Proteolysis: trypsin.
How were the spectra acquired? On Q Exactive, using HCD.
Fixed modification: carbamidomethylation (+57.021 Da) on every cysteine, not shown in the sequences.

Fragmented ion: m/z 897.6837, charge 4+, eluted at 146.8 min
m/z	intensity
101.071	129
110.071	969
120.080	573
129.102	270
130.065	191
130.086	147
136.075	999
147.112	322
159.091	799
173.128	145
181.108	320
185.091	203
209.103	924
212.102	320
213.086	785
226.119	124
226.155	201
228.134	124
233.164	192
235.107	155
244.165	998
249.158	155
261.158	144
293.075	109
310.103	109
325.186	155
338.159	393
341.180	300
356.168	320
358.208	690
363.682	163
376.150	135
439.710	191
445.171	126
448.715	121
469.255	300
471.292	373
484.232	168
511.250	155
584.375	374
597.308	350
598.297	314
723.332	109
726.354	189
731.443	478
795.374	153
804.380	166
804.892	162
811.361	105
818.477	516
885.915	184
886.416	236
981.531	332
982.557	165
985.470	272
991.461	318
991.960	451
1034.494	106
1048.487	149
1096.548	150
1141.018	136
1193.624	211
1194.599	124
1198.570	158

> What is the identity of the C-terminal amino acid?
Lysine, symbol K.

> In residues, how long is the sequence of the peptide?
Residues: 31.

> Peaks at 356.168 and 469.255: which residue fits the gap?
It works out to 113.087, which fits leucine or isoleucine (L/I) (residue mass 113.084).

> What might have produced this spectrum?
1. HAFIEQSTAWLDAHYPNLADNPDYSFIINPK, very strong, 99%

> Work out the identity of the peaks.
101.071 (imm Q), 110.071 (imm H), 120.080 (imm F), 129.102 (y_1-H2O), 130.086 (y_1-NH3), 136.075 (imm Y), 147.112 (y_1), 159.091 (imm W), 181.108 (a_2), 185.091 (int. PD-CO), 209.103 (b_2), 212.102 (int. PN), 213.086 (int. PD), 226.155 (y_2-H2O), 228.134 (int. NL), 233.164 (int. FI-CO), 235.107 (int. SF), 244.165 (y_2), 261.158 (int. FI), 325.186 (int. PNL), 338.159 (b_3-H2O), 341.180 (y_3-NH3), 356.168 (b_3), 358.208 (y_3), 363.682 (b_6 2+), 376.150 (int. PDY), 448.715 (b_8-H2O 2+), 469.255 (b_4), 471.292 (y_4), 484.232 (b_9-H2O 2+), 511.250 (int. YSFI), 584.375 (y_5), 597.308 (y_10 2+), 598.297 (b_5), 723.332 (int. PDYSFI), 726.354 (b_6), 731.443 (y_6), 795.374 (b_7-H2O), 804.380 (b_14 2+), 818.477 (y_7), 885.915 (b_15 2+), 886.416 (b_15 2+ 13C), 981.531 (y_8), 985.470 (b_9), 991.461 (b_17 2+), 991.960 (b_17 2+ 13C), 1193.624 (y_10)

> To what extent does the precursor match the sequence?
Calculated m/z: 897.6862; error: -2.8 ppm.